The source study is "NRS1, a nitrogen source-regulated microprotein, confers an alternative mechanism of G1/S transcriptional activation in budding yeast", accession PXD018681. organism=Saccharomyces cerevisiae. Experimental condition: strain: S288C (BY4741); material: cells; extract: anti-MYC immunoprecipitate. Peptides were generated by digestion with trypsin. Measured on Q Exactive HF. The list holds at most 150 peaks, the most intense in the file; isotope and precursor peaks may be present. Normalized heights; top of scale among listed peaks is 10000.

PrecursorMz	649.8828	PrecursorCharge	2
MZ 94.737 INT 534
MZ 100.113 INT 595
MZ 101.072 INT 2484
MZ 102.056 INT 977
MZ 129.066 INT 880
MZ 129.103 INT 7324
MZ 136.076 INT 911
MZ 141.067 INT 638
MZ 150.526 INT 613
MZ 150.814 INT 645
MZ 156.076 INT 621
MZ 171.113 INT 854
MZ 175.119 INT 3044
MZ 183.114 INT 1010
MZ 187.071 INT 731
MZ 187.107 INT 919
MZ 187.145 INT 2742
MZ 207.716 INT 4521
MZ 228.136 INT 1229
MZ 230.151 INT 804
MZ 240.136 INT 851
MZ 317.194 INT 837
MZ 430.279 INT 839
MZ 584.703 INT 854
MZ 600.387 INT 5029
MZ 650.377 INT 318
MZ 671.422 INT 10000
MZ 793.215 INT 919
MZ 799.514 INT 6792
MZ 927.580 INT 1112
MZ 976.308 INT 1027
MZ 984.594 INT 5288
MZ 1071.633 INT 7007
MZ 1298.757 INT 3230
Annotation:
mz,ion
175.119,y1+ +R
317.194,y3+ +AA
430.279,y4+ +I
600.387,y6+ +GL
671.422,y7+ +A
799.514,y8+ +K
927.580,y9+ +Q
984.594,y10+ +G
1071.633,y11+ +S
129.066,b2+ +GA
228.136,b3+ +V
101.072,a2+
1298.757,prec+
171.113,internal AV
187.107,internal VS
Best hit: GAVSGQKAGLIAAR
ID confidence: 0.99
Explained intensity: 65%
Backbone bonds with an ion: 10 of 13
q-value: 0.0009
Organism: Saccharomyces cerevisiae
Measured neutral mass: 1297.751 Da
Residues the ladder does not order: G1-A2, G9-L10